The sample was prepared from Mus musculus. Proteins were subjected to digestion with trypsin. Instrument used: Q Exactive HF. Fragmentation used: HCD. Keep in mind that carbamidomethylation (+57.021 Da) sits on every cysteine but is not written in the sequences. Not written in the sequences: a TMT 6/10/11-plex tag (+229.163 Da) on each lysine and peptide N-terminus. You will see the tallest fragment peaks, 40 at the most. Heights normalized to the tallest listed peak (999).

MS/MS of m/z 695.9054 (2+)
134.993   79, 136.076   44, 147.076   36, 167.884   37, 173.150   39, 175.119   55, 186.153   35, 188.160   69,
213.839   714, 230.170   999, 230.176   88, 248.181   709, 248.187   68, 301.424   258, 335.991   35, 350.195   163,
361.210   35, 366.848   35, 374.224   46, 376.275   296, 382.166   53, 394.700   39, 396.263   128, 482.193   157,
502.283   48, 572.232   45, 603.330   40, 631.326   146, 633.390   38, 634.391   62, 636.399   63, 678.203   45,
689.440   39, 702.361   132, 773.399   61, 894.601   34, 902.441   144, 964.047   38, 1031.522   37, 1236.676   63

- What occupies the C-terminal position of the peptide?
  That is lysine (K).

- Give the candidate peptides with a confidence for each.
  SGQEAAELK
Confidence: 99%
Alternatives: -

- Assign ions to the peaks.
  intact tag (230.170) | b2 (374.224) | y1 (376.275) | b3 (502.283) | a4 (603.330) | b4 (631.326) | y4 (689.440) | b5 (702.361) | b6 (773.399) | b7 (902.441)

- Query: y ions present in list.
  y1 and y4.